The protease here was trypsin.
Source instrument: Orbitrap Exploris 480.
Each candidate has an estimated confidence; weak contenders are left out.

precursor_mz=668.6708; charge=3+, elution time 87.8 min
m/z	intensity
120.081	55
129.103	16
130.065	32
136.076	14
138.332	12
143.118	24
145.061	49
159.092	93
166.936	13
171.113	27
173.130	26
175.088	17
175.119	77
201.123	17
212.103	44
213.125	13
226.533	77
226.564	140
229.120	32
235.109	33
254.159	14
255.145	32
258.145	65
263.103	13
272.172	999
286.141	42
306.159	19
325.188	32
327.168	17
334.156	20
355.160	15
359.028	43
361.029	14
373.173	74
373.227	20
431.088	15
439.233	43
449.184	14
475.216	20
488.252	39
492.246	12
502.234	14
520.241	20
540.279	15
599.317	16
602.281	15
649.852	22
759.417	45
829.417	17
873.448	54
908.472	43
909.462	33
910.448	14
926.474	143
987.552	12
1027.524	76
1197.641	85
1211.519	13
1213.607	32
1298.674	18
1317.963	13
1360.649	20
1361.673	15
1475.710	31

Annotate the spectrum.
y1 +R = 175.12; y2 +P = 272.17; y6 = 759.42; y10 = 1197.64; y10^2 = 599.32; y11 +T = 1298.67; y11^2 = 649.85; b2 +SG = 145.06; b3 +L = 258.15; b4 +D = 373.17; b5 +F = 520.24; y2-H2O = 254.16; y2-NH3 = 255.15; b4-H2O = 355.16; b5-H2O = 502.23; a5 = 492.25; internal GL-CO = 143.12; internal GL = 171.11; internal LD-CO = 201.12; internal PN = 212.10; internal LD = 229.12; internal DF-CO = 235.11; internal DF = 263.10; internal GLD = 286.14; internal FW-CO = 306.16; internal PNI = 325.19; internal FW = 334.16; internal PFK = 373.23; internal PNIN = 439.23; internal DFW = 449.18; internal PFKD = 488.25; Imm-F = 120.08; Imm-W = 159.09

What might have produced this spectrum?
SGLDFWTPNINPFKDPR
Conf.: firm

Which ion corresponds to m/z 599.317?
m/z 599.317 represents y10^2, namely the last 10 residues (PNINPFKDPR), charge 2+.

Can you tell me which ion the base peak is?
Ion y2 is the peak at m/z 272.172: the last 2 residues (PR), charge 1+.